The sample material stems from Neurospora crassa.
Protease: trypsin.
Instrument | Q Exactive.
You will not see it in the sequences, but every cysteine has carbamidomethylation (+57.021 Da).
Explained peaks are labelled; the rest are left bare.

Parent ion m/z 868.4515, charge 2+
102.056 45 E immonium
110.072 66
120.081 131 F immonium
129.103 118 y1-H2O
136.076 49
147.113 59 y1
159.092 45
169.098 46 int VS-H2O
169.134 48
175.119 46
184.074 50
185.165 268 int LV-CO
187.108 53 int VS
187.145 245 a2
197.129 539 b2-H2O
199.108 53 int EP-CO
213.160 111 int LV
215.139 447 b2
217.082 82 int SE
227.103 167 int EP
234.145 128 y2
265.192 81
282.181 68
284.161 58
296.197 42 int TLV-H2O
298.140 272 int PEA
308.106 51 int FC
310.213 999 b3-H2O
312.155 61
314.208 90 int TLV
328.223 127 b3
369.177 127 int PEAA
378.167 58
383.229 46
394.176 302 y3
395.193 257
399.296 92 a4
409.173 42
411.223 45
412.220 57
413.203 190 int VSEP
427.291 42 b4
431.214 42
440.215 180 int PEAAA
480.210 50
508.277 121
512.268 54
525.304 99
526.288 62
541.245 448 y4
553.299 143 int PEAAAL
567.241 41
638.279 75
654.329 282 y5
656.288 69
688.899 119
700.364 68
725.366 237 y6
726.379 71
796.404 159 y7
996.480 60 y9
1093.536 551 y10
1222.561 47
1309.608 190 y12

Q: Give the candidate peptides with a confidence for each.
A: {"LTLVSEPEAAALFCSK": "very high"}

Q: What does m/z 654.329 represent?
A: Peak at m/z 654.329, assigned y5: the last 5 residues (LFCSK), charge 1+.